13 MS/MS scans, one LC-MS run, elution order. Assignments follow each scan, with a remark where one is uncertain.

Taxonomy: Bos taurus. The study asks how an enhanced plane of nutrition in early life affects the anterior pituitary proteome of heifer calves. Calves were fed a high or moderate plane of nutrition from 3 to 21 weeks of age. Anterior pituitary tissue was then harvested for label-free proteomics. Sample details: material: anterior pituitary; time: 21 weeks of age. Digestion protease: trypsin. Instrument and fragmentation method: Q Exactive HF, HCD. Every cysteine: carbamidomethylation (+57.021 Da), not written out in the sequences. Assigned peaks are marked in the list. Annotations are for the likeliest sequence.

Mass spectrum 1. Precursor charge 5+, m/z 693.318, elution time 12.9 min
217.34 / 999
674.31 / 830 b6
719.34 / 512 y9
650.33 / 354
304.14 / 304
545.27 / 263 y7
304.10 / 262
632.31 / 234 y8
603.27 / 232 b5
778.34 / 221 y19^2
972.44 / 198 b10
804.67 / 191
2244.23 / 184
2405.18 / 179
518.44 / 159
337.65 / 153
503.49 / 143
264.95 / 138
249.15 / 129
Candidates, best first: {"ERSTEAPGGSSEAASHAPGKPSGGSGGEHASSGGAGGAR": "60%", "something else": "40%"}

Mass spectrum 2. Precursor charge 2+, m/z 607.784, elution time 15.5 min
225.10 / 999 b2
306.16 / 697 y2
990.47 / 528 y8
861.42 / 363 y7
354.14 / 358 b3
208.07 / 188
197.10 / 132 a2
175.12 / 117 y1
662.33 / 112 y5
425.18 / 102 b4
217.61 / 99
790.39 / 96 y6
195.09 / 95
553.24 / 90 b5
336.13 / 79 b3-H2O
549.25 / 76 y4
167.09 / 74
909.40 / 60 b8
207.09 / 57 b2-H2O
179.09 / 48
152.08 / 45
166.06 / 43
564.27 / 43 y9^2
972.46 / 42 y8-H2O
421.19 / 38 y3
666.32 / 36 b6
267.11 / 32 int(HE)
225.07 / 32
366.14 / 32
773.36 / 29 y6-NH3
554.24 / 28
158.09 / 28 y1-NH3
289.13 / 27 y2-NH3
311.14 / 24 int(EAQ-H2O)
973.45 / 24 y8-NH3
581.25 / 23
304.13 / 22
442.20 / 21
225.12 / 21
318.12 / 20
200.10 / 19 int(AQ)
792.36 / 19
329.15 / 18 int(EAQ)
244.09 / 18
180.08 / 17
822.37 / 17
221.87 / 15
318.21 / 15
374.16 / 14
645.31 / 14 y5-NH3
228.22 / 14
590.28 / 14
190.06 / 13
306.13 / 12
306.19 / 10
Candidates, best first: {"SHEAQIQDMR": "99%"}

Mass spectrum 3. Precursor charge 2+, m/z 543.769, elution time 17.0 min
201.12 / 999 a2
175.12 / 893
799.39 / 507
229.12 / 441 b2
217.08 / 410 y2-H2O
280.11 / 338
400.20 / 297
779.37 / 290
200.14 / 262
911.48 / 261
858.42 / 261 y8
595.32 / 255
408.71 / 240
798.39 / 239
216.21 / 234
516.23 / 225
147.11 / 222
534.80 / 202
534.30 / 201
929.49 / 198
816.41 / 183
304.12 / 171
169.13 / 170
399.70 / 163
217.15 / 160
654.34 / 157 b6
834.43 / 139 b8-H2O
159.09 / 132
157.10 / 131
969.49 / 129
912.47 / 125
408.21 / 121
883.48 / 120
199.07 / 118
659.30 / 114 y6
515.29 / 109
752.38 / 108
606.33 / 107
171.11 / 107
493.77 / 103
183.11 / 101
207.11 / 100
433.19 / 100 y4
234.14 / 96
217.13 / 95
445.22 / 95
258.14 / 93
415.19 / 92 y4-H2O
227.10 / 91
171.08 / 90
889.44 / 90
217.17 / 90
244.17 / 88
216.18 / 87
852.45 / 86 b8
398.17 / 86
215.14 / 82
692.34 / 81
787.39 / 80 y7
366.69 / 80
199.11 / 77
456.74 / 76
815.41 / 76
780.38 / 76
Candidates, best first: {"DLAKPEPTES": "99%"}

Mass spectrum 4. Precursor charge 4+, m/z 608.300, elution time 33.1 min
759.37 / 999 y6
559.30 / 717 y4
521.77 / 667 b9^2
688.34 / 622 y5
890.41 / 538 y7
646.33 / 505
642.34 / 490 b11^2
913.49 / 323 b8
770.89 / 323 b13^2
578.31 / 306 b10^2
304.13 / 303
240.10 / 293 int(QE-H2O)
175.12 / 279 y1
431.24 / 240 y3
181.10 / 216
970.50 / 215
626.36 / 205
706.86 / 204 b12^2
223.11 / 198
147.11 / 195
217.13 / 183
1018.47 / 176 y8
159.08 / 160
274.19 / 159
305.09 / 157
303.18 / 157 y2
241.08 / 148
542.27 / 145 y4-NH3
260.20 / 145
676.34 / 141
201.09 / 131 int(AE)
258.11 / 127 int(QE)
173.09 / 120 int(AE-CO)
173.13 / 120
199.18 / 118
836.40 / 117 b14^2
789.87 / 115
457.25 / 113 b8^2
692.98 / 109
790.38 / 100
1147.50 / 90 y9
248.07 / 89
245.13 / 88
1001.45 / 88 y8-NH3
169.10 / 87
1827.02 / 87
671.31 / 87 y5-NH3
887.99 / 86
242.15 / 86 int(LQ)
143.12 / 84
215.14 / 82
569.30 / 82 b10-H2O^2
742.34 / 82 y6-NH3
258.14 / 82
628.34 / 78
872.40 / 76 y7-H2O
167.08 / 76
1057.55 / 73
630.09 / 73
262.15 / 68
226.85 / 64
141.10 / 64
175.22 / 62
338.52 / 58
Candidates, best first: {"RRLDVEGSELQEQMAEQQQR": "99%"}

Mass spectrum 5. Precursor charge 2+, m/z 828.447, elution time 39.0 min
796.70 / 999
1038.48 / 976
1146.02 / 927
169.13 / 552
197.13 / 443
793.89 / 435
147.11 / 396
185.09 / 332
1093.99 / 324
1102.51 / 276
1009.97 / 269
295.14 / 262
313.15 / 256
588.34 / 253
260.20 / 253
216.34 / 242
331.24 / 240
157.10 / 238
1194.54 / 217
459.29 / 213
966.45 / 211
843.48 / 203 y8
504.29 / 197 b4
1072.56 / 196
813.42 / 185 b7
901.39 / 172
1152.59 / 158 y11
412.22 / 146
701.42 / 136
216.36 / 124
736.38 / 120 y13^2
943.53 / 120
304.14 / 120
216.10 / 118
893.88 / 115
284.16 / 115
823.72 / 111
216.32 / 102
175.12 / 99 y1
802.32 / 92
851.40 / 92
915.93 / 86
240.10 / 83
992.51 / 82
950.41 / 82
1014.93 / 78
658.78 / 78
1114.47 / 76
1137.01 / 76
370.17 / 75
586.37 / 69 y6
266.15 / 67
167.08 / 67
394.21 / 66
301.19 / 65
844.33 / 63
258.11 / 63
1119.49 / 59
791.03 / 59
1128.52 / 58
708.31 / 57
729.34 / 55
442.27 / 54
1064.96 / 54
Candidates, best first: {"IAYRPPDQELGVAAR": "90%"}

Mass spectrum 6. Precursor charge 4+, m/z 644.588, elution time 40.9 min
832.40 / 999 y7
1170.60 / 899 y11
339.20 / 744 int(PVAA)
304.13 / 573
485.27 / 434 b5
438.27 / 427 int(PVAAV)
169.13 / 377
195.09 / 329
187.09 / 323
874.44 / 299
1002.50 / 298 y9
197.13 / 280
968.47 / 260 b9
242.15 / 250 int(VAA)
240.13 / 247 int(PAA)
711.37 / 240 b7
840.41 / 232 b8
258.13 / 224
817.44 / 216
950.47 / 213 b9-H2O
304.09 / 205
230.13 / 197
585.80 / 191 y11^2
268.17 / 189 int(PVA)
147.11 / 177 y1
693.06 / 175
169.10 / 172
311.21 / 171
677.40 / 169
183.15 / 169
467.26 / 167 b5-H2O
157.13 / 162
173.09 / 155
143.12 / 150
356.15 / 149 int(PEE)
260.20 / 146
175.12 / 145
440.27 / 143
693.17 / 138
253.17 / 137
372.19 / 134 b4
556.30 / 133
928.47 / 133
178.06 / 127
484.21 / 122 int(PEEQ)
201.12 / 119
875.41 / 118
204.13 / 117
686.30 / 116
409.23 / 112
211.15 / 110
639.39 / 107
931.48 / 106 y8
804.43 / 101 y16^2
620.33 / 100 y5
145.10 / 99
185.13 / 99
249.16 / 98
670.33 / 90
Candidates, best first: {"AGDKIPEEQPVAAVPAAVPDEESKK": "90%"}

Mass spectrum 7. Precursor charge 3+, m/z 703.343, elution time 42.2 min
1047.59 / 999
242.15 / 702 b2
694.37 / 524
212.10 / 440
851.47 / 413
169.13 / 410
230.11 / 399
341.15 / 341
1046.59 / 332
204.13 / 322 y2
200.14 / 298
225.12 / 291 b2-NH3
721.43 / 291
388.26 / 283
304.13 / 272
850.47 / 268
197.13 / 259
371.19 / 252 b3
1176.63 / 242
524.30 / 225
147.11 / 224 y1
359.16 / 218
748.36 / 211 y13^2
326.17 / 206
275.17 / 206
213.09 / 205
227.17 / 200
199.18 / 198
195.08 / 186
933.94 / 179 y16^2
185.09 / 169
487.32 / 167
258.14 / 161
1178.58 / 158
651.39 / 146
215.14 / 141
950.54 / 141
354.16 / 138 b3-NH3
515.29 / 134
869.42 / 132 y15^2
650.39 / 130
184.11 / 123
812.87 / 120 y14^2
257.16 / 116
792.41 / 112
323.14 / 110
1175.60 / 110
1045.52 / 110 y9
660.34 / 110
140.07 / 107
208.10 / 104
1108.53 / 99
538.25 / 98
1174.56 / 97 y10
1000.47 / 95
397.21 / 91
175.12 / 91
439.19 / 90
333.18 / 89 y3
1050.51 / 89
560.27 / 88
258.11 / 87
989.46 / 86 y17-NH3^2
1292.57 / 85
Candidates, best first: {"LQELEGTYEENERALEGK": "99%"}
Likely also present: QTEPVEAYVIQK/2 at m/z 702.87, with 230.11 -> b2, 275.17 -> y2, 359.16 -> b3, 388.26 -> y3, 487.32 -> y4, 650.39 -> y5, 721.43 -> y6, 850.47 -> y7, 1046.59 -> y9

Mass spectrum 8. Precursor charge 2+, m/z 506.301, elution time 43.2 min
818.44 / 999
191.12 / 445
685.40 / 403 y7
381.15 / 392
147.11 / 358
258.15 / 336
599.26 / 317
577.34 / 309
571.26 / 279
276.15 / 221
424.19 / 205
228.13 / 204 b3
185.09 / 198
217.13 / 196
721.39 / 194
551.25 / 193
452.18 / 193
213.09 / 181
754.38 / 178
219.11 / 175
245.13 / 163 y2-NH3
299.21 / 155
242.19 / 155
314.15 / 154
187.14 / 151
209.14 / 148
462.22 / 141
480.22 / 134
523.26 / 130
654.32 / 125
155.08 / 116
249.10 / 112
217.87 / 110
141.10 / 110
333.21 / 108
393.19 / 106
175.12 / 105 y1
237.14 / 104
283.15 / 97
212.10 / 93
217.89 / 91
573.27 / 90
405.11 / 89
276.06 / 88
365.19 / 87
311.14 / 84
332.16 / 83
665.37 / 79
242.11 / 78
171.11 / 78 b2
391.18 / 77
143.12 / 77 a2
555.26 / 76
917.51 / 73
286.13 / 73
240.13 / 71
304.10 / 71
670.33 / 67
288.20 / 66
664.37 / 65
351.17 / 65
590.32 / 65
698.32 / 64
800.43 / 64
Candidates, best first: {"GLGVPIAAASR": "90%"}

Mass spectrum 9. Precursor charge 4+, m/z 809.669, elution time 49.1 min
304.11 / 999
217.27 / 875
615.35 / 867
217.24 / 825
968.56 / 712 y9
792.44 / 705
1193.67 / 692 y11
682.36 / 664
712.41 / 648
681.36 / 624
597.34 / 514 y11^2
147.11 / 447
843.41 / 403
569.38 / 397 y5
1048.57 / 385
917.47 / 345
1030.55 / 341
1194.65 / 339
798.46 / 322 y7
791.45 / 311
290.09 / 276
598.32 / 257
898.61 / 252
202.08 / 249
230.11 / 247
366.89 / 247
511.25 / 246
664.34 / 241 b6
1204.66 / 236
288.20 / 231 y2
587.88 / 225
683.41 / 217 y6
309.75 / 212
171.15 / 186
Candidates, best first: {"QRQPPGVQQSHSAPGEIASSPQGLDNPALLR": "60%", "something else": "40%"}

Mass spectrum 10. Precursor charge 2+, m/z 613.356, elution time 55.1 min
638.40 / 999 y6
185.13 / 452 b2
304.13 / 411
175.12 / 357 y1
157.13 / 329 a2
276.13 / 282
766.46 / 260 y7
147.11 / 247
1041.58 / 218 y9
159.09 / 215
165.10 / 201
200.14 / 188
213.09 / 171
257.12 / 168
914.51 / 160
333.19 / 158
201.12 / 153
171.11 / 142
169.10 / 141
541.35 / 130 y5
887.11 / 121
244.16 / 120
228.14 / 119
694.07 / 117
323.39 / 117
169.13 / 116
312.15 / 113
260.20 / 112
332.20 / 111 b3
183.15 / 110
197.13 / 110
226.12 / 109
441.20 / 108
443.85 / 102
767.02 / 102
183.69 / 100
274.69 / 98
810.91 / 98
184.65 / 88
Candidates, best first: {"AIFQQPPIGVR": "99%"}

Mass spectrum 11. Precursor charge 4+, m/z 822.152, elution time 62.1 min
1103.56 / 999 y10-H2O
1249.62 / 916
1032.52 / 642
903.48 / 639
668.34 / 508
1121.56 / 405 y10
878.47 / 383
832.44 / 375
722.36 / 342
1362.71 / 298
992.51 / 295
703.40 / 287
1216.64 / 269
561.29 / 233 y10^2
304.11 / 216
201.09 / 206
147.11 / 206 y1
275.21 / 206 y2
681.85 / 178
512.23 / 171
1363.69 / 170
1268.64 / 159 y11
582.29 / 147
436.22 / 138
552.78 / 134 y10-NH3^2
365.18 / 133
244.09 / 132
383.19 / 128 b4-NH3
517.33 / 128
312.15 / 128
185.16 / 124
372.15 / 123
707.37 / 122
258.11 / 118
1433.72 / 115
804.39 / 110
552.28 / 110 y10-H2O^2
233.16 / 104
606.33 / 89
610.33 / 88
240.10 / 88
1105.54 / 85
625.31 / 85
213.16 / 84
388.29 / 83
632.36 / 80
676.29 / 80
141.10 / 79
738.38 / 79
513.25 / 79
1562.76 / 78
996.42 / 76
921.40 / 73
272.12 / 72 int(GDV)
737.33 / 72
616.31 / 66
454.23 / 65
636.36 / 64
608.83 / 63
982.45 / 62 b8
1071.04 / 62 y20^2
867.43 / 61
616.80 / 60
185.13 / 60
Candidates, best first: {"KGDVVHCWYTGTLQDGTVFDTNIQTSSKK": "90%"}

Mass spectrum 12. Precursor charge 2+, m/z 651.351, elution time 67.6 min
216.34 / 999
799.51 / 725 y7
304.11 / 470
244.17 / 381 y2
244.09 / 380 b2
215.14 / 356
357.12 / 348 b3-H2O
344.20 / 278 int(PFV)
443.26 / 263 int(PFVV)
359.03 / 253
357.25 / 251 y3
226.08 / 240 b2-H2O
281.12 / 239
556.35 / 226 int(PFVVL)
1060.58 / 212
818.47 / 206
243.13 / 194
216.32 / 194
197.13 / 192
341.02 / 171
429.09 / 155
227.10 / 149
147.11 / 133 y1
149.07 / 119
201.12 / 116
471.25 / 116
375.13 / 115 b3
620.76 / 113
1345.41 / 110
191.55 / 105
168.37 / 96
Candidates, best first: {"ENMQPFVVLPK": "99%"}

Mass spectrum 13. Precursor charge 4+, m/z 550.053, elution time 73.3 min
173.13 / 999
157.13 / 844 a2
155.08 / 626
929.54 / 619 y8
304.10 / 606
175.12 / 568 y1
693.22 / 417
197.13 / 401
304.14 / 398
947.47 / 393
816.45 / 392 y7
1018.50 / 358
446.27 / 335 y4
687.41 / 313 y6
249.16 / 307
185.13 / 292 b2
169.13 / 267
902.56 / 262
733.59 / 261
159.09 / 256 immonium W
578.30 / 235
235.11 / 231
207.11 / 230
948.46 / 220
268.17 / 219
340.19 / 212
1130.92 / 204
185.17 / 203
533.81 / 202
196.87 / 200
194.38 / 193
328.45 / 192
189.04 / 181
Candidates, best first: {"IAYIREQWAHLEQLSAIR": "90%"}